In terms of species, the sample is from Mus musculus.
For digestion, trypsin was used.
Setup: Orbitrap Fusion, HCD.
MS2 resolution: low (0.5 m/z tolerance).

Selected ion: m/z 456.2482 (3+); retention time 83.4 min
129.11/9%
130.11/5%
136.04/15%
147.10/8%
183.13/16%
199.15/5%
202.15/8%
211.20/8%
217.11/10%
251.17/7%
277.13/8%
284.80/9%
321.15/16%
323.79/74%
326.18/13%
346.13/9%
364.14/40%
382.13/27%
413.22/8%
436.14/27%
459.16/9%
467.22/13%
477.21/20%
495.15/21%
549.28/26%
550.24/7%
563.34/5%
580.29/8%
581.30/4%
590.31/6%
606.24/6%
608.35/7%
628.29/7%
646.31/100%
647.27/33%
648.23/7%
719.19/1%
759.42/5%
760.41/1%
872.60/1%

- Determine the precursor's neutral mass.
  Subtract 1.00728 from the m/z and multiply the result by 3: 1365.723 Da.

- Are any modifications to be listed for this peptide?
  No, nothing to report.

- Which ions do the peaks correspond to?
  129.11 -> y1-H2O, 136.04 -> imm(Y), 147.10 -> y1, 217.11 -> y2-NH3, 321.15 -> y3, 323.79 -> y6(2+), 364.14 -> b3-H2O, 382.13 -> b3, 436.14 -> y4, 467.22 -> a4, 477.21 -> b4-H2O, 495.15 -> b4, 549.28 -> y5, 550.24 -> y5 13C, 580.29 -> a5, 590.31 -> b5-H2O, 608.35 -> b5, 628.29 -> y6-H2O, 646.31 -> y6, 647.27 -> y6 13C, 759.42 -> y7, 760.41 -> y7 13C, 872.60 -> y8

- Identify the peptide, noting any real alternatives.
  * MSYLLLPLDSSK | very high, 99%